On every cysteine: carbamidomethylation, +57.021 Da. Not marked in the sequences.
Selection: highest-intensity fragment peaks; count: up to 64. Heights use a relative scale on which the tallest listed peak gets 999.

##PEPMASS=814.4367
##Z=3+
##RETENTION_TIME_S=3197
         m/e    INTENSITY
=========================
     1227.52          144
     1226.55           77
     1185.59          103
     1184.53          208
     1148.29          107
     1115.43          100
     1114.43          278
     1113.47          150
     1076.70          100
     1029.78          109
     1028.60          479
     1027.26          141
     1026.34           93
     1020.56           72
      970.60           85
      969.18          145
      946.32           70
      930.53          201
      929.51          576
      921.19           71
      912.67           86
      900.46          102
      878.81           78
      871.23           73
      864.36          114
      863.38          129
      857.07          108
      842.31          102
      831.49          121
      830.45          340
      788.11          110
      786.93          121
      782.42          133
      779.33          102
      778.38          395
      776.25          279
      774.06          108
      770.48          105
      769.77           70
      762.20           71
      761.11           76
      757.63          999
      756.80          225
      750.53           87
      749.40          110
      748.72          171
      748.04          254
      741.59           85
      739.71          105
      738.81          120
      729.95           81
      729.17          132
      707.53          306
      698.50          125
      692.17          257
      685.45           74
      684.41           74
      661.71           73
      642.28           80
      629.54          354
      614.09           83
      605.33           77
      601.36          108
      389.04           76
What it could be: {"DSSNTHSLKVDTKVVTQVINGAK": "99%"}
PTMs: none
Theoretical neutral mass: 2440.2922 Da
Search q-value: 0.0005
Order taken from the database: D1-S3, N4-T5, K9-D11, T12-K13, T16-Q17, N20-A22
What each peak is:
mz,ion
389.04,y4
601.36,y6
629.54,y12^2
642.28,b6
698.50,b13-H2O^2
707.53,b13^2
729.17,b7
748.04,b14-H2O^2
756.80,b14^2
830.45,y8
831.49,y8 iso1
842.31,b8
857.07,b16^2 or y16^2
900.46,y17^2
921.19,b17^2
929.51,y9
930.53,y9 iso1
969.18,y18^2
970.60,b18^2
1027.26,b19^2
1028.60,y10
1029.78,y10 iso1
1076.70,y20^2
1148.29,b22^2
1184.53,b11
1185.59,b11 iso1

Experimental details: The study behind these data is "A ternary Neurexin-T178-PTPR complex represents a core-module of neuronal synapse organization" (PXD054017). Organisms in this study: Mus musculus and Rattus norvegicus. Proteins were proteolysed with trypsin. Peptide fragmentation: CID. Low-resolution MS/MS; allow 0.5 m/z on fragment masses.